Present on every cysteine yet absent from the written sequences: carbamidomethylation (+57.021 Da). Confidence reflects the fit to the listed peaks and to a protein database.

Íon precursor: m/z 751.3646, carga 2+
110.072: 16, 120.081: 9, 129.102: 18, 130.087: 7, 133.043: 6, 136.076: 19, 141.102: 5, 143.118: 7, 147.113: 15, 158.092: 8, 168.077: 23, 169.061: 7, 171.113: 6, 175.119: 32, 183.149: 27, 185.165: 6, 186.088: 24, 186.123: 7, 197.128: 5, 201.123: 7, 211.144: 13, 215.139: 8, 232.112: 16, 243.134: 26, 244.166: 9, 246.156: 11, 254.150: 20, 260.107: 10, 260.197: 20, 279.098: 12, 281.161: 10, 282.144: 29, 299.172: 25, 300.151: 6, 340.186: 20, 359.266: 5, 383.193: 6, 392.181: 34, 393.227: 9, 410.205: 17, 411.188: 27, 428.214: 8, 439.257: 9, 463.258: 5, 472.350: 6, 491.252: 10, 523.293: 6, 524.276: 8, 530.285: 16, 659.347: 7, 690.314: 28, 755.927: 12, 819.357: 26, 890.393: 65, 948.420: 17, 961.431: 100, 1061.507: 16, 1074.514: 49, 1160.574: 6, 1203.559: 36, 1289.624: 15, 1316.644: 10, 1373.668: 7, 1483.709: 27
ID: QGLELAAECHFAR [0.99]
Mods: only the fixed ones
Precursor error: +0.2 ppm
Intensity explained: 61%
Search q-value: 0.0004
Residues the ladder does not order: none
Assigned peaks:
ion	m/z
imm(H)	110.072
imm(F)	120.081
imm(C(cam))	133.043
internal GL-CO	143.118
a2	158.092
b2-H2O	168.077
b2-NH3	169.061
internal GL	171.113
y1	175.119
b2	186.088
internal LE-CO	215.139
internal LE	243.134
y2	246.156
b3-H2O	281.161
b3-NH3	282.144
b3	299.172
y3	393.227
b4-H2O	410.205
b4-NH3	411.188
b4	428.214
b5-H2O	523.293
b5-NH3	524.276
y4	530.285
y5	690.314
y6	819.357
y7	890.393
y8	961.431
y9	1074.514
y10	1203.559
y11	1316.644
y12	1373.668

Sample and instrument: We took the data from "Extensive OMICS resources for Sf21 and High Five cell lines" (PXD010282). Species in the dataset: Spodoptera frugiperda and Trichoplusia ni. Sample conditions: strain: Sf21; material: cells; extract: tryptic peptides, high pH reversed-phase prefractionated; method: MaxQuant Andromeda peak list, HCD FTMS. Enzyme: trypsin. Note that fragments of known charge are reported as if singly charged.